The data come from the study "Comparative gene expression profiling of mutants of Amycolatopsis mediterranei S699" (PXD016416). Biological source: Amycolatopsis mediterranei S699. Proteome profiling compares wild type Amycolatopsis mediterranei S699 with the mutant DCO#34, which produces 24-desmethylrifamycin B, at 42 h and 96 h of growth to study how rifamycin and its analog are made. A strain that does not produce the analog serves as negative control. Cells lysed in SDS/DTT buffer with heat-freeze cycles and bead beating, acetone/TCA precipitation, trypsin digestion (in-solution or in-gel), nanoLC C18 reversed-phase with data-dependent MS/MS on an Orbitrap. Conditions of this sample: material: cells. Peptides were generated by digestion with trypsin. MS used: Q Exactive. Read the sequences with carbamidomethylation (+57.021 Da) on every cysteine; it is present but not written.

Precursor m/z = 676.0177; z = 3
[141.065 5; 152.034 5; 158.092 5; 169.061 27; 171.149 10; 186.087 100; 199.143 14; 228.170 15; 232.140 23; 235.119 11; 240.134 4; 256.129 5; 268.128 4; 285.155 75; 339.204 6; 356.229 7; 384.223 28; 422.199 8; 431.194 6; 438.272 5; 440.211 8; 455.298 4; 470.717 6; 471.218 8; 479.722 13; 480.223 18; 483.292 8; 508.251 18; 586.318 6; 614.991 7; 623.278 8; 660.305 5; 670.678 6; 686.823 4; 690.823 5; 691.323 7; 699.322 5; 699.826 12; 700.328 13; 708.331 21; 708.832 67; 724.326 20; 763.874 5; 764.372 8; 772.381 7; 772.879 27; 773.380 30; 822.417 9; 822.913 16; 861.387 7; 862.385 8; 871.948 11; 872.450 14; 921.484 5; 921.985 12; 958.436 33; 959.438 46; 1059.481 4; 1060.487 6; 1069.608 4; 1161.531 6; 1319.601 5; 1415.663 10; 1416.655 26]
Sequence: GQVVVKPGTTTPHTDFEGR
ID confidence: very strong
Modifications: none
Monoisotopic mass: 2025.0280 Da
Mass error: +1.6 ppm
Intensity explained: 53%
Protein match: Elongation factor Tu (tuf, A0A9R0NR97)
Protein's organism: Amycolatopsis mediterranei
Annotated peaks: 158.092 -> a2; 169.061 -> b2-17; 171.149 -> int(VV-28); 186.087 -> b2; 199.143 -> int(VV); 228.170 -> int(VK); 232.140 -> y2; 235.119 -> int(PH); 256.129 -> int(PGT); 268.128 -> b3-17; 285.155 -> b3; 356.229 -> a4; 384.223 -> b4; 431.194 -> y7^2; 455.298 -> a5; 470.717 -> y8-18^2; 479.722 -> y8^2; 483.292 -> b5; 508.251 -> y4; 623.278 -> y5; 699.322 -> y13-18^2; 708.331 -> y13^2; 724.326 -> y6; 772.381 -> y14^2; 861.387 -> y7; 958.436 -> y8; 1059.481 -> y9; 1415.663 -> y13